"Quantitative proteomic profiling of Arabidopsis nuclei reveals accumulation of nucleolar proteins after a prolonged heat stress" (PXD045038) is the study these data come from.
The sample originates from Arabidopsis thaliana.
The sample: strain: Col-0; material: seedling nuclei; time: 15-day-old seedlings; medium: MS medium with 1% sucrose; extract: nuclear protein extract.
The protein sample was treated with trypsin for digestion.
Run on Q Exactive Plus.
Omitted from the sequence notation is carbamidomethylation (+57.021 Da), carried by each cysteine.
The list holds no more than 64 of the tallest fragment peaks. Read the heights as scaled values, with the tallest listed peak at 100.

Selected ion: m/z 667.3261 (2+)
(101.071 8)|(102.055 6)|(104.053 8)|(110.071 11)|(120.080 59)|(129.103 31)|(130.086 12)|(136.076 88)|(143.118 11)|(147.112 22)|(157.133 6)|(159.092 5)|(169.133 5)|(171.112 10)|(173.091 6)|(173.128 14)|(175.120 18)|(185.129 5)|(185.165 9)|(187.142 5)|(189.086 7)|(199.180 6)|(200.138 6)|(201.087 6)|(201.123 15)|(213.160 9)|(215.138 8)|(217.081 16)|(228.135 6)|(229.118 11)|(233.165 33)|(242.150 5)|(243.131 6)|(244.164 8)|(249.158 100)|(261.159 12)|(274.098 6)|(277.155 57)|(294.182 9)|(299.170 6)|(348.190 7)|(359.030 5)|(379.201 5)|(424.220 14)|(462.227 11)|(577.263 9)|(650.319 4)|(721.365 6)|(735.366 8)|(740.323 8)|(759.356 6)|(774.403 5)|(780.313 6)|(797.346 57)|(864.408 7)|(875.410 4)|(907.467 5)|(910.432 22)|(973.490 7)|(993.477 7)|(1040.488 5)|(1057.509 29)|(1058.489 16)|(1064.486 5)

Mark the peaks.
147.112,y(1) +K
348.190,y(3) +NS
462.227,y(4) +N
577.263,y(5) +D
740.323,y(6) +Y
797.346,y(7) +G
910.432,y(8) +I
1057.509,y(9) +F
277.155,b(2) +YI
424.220,b(3) +F
129.103,y(1)-H2O
130.086,y(1)-NH3
780.313,y(7)-NH3
1040.488,y(9)-NH3
249.158,a(2)
143.118,IG-CO internal
171.112,IG internal
233.165,IF-CO internal
261.159,IF internal
120.080,immonium F
136.076,immonium Y

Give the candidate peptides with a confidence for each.
1) YIFIGYDNNSK, 0.99

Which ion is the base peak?
The ion a(2) accounts for m/z 249.158: the first 2 residues (YI), charge 1+, minus CO.